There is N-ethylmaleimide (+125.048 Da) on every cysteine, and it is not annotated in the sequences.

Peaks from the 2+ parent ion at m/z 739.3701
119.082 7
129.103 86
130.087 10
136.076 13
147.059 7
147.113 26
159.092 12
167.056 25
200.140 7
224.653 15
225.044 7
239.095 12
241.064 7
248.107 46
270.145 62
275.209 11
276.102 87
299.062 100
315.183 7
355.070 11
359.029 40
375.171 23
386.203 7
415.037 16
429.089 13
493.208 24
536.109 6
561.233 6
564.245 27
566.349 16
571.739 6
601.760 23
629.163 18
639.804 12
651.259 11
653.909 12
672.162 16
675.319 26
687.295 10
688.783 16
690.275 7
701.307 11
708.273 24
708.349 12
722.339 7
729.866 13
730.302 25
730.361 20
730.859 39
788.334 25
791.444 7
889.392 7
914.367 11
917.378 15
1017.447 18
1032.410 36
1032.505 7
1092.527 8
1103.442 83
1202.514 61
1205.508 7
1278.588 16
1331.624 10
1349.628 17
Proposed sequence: KAGEGEDTTQWKK, probability 0.99
Monoisotopic mass: 1476.7209 Da
Mass error: +3.2 ppm
Matched intensity: 27%
Protein match: LD07162p (vig, Q9V426)
Protein positions: 316-328
Observed mass: 1476.726 Da
Order taken from the database: G3-E4, G5-D7
Assigned peaks: 147.113 -> y1, 275.209 -> y2, 791.444 -> y6, 1092.527 -> y9, 1278.588 -> y11, 639.804 -> y11++, 1349.628 -> y12, 675.319 -> y12++, 200.140 -> b2, 386.203 -> b4, 687.295 -> b7, 788.334 -> b8, 889.392 -> b9, 1017.447 -> b10, 1331.624 -> b12, 129.103 -> y1-H2O, 130.087 -> y1-NH3, 730.361 -> parent-H2O++, 730.859 -> parent-NH3++, 159.092 -> imm. W

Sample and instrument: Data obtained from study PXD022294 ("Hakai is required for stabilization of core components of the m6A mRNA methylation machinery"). The material is from Drosophila melanogaster. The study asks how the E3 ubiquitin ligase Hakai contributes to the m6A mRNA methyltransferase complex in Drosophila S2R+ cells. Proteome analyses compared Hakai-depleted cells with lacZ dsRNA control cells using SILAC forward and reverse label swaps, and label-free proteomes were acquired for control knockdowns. Sample details: strain: S2R+; material: cells; silac mix: Hakai knockdown (heavy) vs lacZ control knockdown (light), forward. Digestion enzyme: trypsin. Precursors were fragmented using HCD; instrument: Q Exactive Plus.